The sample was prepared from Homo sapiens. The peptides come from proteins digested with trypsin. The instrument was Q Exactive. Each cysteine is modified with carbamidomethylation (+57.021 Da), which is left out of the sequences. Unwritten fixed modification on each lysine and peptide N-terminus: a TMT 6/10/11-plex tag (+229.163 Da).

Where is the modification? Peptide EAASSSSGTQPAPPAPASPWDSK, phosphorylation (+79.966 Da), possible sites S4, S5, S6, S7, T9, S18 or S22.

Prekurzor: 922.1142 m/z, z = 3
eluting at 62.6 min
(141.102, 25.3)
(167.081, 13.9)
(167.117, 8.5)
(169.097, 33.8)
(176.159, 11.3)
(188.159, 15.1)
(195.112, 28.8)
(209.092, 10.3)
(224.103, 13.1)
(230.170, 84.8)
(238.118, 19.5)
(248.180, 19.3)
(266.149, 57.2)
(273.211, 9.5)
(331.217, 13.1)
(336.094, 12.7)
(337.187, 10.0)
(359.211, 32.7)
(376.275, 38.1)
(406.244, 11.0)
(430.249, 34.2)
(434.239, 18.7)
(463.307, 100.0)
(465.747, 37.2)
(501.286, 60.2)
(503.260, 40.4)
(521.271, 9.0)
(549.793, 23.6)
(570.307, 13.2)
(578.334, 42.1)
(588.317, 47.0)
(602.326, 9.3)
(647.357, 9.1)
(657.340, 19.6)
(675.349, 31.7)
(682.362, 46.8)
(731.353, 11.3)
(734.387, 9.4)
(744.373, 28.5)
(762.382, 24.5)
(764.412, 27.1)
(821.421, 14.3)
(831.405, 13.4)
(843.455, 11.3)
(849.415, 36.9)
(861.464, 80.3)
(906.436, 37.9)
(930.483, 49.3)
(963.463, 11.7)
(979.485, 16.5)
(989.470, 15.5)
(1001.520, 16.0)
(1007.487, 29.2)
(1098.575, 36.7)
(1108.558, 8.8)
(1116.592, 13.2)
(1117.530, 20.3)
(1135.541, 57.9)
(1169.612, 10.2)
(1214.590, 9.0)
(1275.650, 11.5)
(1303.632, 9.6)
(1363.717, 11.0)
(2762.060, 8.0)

The answer is S18, corresponding to EAASSSSGTQPAPPAPAS[+79.9663]PWDSK. Localization to S18 is in line with y2+ at 463.307, y3+ at 578.334 and y5+ at 861.464; localization to S22 is not. Fits S18, not T9: y11++ at 731.353, b9+ at 1007.487 and b10+ at 1135.541. Putting the modification on S18 matches b7+ at 849.415, b8+ at 906.436 and b10+ at 1135.541; putting it on S7 does not.

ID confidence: 99%
Fragment annotation: 463.307 = y2+, 230.170 = tag ion, 861.464 = y5+, 501.286 = b3+, 1135.541 = b10+, 266.149 = int PAP, 930.483 = y6-H3PO4+, 588.317 = b4+, 682.362 = y11-H3PO4++, 578.334 = y3+, 376.275 = y1+, 906.436 = b8+, 465.747 = y6-H3PO4++, 849.415 = b7+, 1098.575 = y8-H3PO4+, 430.249 = b2+, 169.097 = int PA, 359.211 = b1+, 675.349 = b5+, 1007.487 = b9+, 195.112 = int PP, 744.373 = b6-H2O+, 764.412 = y4+, 141.102 = int PA-CO, 762.382 = b6+, 549.793 = y8-H3PO4++, 1117.530 = b10-H2O+, 657.340 = b5-H2O+, 434.239 = int PAPPA, 979.485 = a9+, 1001.520 = y7-H3PO4+, 989.470 = b9-H2O+, 821.421 = a7+, 831.405 = b7-H2O+, 570.307 = b4-H2O+, 331.217 = a1+, 336.094 = int PAS[+79.9663], 843.455 = y5-H2O+, 731.353 = y11++, 1363.717 = y11-H3PO4+, 1169.612 = y9-H3PO4+, 337.187 = int APPA, 1303.632 = b12+, 734.387 = a6+, 647.357 = a5+, 1214.590 = b11-H2O+, 167.117 = int PP-CO